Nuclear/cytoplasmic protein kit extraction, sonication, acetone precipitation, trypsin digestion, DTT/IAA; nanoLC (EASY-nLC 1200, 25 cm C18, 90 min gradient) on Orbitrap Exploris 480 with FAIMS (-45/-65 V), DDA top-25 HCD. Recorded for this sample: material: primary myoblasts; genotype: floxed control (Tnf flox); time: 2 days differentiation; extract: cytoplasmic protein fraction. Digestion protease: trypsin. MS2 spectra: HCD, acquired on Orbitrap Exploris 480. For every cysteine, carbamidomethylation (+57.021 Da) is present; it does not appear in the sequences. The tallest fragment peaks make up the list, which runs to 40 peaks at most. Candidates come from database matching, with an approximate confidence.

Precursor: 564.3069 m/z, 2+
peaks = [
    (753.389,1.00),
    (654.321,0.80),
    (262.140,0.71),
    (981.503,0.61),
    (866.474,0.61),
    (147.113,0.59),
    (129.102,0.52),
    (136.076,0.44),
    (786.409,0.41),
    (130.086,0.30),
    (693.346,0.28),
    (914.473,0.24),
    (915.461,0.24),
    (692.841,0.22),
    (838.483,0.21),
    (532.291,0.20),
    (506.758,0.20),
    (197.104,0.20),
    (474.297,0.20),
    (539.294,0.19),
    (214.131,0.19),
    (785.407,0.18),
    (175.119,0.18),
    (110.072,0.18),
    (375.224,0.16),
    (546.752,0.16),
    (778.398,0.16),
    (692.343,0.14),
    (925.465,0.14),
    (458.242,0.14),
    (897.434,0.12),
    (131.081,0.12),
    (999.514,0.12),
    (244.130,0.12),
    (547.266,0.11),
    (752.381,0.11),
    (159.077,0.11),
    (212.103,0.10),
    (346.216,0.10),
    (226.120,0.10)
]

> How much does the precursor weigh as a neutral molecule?
From (m/z − 1.00728) × 2 we get 1126.599 Da.

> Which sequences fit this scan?
#1 GRPLDDVIDK	high

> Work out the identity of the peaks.
753.389 b7
654.321 b6
262.140 y2
981.503 b9
866.474 b8
147.113 y1
129.102 y1-H2O
130.086 y1-NH3
838.483 a8
197.104 b2-NH3
474.297 y4
539.294 b5
214.131 b2
375.224 y3
244.130 y2-H2O

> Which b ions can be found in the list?
b2, b5, b6, b7, b8 and b9.